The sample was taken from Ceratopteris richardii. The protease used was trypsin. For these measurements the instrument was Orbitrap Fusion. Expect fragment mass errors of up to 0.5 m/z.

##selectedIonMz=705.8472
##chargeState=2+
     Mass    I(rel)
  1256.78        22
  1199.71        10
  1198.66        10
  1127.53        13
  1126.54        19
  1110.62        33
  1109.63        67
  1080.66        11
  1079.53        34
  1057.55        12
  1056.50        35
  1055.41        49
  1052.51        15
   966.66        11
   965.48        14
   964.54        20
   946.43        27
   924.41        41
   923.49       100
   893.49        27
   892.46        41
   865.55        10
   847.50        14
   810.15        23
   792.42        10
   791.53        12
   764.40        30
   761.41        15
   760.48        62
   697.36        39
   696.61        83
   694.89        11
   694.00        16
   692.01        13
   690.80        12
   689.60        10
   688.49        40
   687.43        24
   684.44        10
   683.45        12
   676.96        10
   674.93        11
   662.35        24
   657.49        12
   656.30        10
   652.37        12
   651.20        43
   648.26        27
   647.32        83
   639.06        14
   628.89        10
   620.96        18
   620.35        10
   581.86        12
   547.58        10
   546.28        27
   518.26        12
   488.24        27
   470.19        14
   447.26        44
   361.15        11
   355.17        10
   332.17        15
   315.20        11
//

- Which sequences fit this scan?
  GPFGEYLTVDQGK (confidence 99%)

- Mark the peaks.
  y8 (923.49); y6 (647.32); precursor-18^2+ (696.61); y10 (1109.63); y7 (760.48); y4 (447.26); b6 (651.20); y8 13C (924.41); b10 (1079.53); y10 13C (1110.62); b7 (764.40); y6 13C (648.26); y5 (546.28); b9-18 (946.43); b5 (488.24); y11 (1256.78); b9 (964.54); y9 (1052.51); y7 13C (761.41); y3 (332.17); b8-18 (847.50); b9 13C (965.48); b5-18 (470.19); b6 13C (652.37); b10 13C (1080.66); y3-17 or y6-18^2+ (315.20); y11^2+ (628.89); b8 (865.55)

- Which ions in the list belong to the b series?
  b5, b6, b7, b8, b9 and b10.

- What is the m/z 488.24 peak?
  At m/z 488.24 the ion is b5, which denotes the first 5 residues (GPFGE), charge 1+.